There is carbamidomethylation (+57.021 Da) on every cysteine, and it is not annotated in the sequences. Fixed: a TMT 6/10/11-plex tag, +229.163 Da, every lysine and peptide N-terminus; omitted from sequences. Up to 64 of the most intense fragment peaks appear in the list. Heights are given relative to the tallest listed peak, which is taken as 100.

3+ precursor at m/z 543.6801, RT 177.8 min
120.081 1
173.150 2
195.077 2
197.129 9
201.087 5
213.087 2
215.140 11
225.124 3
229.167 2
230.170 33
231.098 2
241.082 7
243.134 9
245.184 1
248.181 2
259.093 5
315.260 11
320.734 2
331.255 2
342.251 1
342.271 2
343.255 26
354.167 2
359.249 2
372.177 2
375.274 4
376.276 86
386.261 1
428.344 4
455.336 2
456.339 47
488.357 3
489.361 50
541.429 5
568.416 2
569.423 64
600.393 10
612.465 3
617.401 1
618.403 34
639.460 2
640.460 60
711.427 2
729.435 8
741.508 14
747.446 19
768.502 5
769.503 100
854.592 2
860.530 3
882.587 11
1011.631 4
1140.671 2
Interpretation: ILLAELEQ(deam)LK
Match probability: 99%
Runners-up: none found
Cleavages seen: 9 of 9
Protein match: Vimentin (VIM, P08670)
Position in protein: 130-139
Observed mass: 1628.018 Da
What each peak is: b5 at 769.50 | y1 at 376.28 | b3 at 569.42 | b4 at 640.46 | y2 at 489.36 | b2 at 456.34 | y3 at 618.40 | cleaved tag at 230.17 | b1 at 343.26 | y4 at 747.45 | a5 at 741.51 | a1 at 315.26 | b6 at 882.59 | int. EL-CO at 215.14 | y3-H2O at 600.39 | int. EL at 243.13 | y4-H2O at 729.44 | int. EQ(deam)-H2O at 241.08 | int. EQ(deam) at 259.09 | int. AE at 201.09 | a3 at 541.43 | b7 at 1011.63 | a2 at 428.34 | a4 at 612.47 | y5 at 860.53 | int. EL-H2O at 225.12 | b8 at 1140.67 | y1-NH3 at 359.25 | int. EQ(deam)-CO at 231.10 | int. ELE at 372.18 | a6 at 854.59 | int. ELE-H2O at 354.17 | y2^2 at 245.18

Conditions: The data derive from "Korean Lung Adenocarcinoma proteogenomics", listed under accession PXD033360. In terms of species, the sample is from Homo sapiens. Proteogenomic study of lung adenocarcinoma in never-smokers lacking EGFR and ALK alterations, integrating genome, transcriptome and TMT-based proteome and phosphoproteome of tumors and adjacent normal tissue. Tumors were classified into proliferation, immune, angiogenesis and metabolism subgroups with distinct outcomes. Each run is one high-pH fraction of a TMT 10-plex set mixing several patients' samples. The sample: material: lung tissue; clinical group: never-smoker lung adenocarcinoma without EGFR or ALK alteration; extract: tryptic peptides, high-pH reversed-phase fraction, global proteome; fraction: 11. The digestion used trypsin. The fragmentation method was HCD, and the measurements were made on Q Exactive.